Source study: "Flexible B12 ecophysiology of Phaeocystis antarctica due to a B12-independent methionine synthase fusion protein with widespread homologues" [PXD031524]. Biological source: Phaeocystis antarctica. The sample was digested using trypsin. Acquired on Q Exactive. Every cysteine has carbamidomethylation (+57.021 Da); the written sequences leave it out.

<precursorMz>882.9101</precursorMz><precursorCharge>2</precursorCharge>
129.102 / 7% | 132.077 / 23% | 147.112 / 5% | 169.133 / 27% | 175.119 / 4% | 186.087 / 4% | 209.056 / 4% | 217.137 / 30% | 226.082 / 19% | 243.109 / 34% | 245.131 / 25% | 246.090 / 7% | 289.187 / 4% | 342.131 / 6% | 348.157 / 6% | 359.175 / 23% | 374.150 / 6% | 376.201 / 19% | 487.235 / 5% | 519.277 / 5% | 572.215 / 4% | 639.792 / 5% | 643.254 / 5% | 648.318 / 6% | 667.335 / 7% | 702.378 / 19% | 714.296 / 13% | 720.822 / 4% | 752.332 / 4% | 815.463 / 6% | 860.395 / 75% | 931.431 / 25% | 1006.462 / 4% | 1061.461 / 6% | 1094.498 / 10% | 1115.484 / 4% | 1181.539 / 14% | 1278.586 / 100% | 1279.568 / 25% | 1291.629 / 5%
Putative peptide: LMNQPSYAPDETEAAK
Posterior probability: 99%
Molecular formula: C75H117N19O28S | Precursor error: +1.2 ppm | Bond coverage: 11 of 15 | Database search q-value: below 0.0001 | Source protein: WW domain-containing protein (PANT1444_LOCUS17147, A0A7S0HW13) | Observed mass: 1763.806 Da | Order taken from the database: L1-M2, P9-D10, T12-E13
Explained peaks: 129.102 y1-H2O; 147.112 y1; 217.137 a2; 243.109 NQ internal; 245.131 b2; 246.090 MN internal; 289.187 y3; 342.131 PDE internal; 348.157 PSY internal; 359.175 b3; 374.150 MNQ internal; 487.235 b4; 519.277 y5; 572.215 PDETE internal; 639.792 y12^2; 643.254 PDETEA internal; 648.318 y6; 752.332 y14-NH3^2; 860.395 y8; 931.431 y9; 1094.498 y10; 1181.539 y11; 1278.586 y12